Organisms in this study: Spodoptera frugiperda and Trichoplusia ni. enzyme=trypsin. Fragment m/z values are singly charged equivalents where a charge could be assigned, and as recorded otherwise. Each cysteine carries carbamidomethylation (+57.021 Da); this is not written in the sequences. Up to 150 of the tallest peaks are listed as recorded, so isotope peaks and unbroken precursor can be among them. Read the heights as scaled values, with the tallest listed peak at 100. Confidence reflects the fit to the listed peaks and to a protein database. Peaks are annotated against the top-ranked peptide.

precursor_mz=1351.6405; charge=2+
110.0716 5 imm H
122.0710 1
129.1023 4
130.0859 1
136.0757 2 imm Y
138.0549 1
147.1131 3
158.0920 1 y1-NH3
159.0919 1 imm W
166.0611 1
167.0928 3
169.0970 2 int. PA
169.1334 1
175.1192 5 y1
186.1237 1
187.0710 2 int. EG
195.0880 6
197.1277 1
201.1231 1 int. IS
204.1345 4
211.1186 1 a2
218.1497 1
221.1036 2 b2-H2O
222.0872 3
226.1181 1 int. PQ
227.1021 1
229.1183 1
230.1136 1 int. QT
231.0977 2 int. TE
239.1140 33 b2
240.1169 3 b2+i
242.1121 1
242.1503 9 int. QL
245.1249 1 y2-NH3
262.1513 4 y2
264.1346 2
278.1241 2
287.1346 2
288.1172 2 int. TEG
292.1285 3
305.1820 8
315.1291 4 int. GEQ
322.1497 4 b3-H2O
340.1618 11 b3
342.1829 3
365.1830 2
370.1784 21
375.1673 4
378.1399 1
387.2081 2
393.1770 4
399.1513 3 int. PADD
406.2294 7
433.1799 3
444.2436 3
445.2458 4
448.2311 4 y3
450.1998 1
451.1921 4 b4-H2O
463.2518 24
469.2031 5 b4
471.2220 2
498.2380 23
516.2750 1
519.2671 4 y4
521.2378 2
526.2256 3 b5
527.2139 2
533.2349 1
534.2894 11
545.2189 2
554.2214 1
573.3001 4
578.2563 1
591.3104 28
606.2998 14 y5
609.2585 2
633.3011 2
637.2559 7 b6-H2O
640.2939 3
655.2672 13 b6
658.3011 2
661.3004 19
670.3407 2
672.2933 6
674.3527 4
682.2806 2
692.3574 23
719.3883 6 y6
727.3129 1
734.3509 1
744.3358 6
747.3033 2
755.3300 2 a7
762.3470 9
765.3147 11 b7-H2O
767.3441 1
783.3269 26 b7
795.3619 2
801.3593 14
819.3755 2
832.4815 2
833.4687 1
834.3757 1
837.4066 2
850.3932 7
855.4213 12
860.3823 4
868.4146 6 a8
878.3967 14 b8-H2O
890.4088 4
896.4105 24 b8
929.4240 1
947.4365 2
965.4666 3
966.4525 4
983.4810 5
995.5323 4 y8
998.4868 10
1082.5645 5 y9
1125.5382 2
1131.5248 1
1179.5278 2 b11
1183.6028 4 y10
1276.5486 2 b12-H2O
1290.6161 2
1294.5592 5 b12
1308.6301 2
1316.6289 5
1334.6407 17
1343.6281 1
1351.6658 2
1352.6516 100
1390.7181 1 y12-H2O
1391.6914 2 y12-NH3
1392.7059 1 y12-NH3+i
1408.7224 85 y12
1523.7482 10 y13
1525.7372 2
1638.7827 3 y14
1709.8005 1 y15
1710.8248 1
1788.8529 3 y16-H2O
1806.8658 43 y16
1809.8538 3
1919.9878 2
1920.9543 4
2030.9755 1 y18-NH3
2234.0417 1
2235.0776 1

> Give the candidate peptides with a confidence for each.
THTEGEQLPADDPQTSYLISAWSR
Assignment confidence: confident

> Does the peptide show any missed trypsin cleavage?
None.